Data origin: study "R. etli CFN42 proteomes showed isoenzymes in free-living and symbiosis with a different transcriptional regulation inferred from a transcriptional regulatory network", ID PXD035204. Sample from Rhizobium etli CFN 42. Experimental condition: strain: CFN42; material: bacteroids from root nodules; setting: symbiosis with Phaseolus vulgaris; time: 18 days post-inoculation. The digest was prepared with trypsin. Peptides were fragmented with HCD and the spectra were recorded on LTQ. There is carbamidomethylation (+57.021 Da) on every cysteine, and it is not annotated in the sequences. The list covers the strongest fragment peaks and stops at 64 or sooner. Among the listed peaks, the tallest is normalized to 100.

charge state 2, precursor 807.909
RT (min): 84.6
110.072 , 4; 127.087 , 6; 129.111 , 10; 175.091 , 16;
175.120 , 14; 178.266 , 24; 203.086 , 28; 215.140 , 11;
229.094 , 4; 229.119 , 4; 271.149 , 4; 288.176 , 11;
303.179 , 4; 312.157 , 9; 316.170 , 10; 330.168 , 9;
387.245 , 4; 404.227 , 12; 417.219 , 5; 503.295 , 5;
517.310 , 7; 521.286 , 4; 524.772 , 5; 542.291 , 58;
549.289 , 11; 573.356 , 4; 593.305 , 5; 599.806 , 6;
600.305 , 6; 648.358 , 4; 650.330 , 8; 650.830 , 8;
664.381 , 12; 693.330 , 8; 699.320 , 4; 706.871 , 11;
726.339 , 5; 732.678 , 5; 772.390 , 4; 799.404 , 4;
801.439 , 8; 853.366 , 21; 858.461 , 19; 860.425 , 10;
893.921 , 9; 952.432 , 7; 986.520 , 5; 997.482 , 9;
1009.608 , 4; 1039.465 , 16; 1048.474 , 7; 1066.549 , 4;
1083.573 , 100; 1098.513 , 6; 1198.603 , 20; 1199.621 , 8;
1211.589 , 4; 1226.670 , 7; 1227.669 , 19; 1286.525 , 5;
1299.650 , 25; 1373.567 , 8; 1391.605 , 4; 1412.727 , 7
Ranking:
1. AMITDPQGHFITQR 99%
Monoisotopic mass: 1613.7984 Da
Matched intensity: 62%
Bond coverage: 13 of 13
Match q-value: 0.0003
Peak annotations: 175.120 y1 +R, 303.179 y2 +Q, 404.227 y3 +T, 517.310 y4 +I, 664.381 y5 +F, 801.439 y6 +H, 858.461 y7 +G, 986.520 y8 +Q, 1083.573 y9 +P, 542.291 y9^2, 1198.603 y10 +D, 599.806 y10^2, 1299.650 y11 +T, 650.330 y11^2, 1412.727 y12 +I, 706.871 y12^2, 772.390 y13^2 +M, 203.086 b2 +AM, 316.170 b3 +I, 417.219 b4 +T, 1098.513 b10, 1211.589 b11 +I, 1066.549 y9-17, 175.091 a2, 288.176 a3, 799.404 precursor-17^2, 215.140 internal IT, 110.072 Imm-H, 600.305 y10^2 13C, 650.830 y11^2 13C
Probably mixed in: EISSCSVCGDFQAR, 2+, precursor 808.35. Ions: 330.168 b3, 521.286 y4, 693.330 y6, 853.366 y7, 952.432 y8, 1039.465 y9, 1286.525 y11, 1373.567 y12